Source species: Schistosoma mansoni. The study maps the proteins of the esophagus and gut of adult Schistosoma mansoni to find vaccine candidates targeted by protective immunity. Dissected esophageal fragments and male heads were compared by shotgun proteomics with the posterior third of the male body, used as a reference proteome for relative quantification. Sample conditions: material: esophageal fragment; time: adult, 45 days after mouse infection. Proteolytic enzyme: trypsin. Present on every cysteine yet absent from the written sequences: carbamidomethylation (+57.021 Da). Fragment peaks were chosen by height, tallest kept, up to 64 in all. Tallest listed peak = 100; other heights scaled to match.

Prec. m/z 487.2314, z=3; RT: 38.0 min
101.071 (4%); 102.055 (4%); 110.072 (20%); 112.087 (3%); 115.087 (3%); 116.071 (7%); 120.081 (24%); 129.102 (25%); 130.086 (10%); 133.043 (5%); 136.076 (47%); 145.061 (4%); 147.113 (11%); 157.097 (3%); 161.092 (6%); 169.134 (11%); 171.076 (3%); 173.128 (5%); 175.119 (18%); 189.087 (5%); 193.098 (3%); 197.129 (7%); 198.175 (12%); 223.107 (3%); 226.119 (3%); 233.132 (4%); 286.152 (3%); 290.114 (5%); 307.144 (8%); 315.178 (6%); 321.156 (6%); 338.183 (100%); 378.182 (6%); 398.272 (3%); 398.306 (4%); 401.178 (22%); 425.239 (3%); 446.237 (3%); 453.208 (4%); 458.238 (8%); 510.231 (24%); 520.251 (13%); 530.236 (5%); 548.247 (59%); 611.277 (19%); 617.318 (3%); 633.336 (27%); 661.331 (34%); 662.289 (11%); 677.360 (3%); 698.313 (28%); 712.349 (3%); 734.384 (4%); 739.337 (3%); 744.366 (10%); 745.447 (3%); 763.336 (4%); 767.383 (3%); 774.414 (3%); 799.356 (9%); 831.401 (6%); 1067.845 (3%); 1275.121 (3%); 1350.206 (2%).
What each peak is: 175.119 y1+ +R, 338.183 y2+ +Y, 453.208 y3+ +D, 510.231 y4+ +G, 611.277 y5+ +T, 698.313 y6+ +S, 799.356 y7+ +T, 286.152 b2+ +ER, 401.178 b3+ +D, 548.247 b4+ +F, 661.331 b5+ +L, 321.156 y2-NH3+, 530.236 b4-H2O+, 744.366 b6-H2O+, 831.401 b7-H2O+, 102.055 a1+, 520.251 a4+, 633.336 a5+, 161.092 int TS-CO, 171.076 int TS-H2O, 189.087 int TS, 112.087 R-NH3 immonium, 120.081 F immonium, 136.076 Y immonium
Leading candidate: ERDFLTSTGDYR
Est. probability: 99%
Calculated monoisotopic mass: 1458.6739 Da
Error: -1.1 ppm
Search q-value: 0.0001
Protein: dolichyl-diphosphooligosaccharide--protein glycotransferase (G4LZ93)
Position in protein: 656-667
Organism: Schistosoma mansoni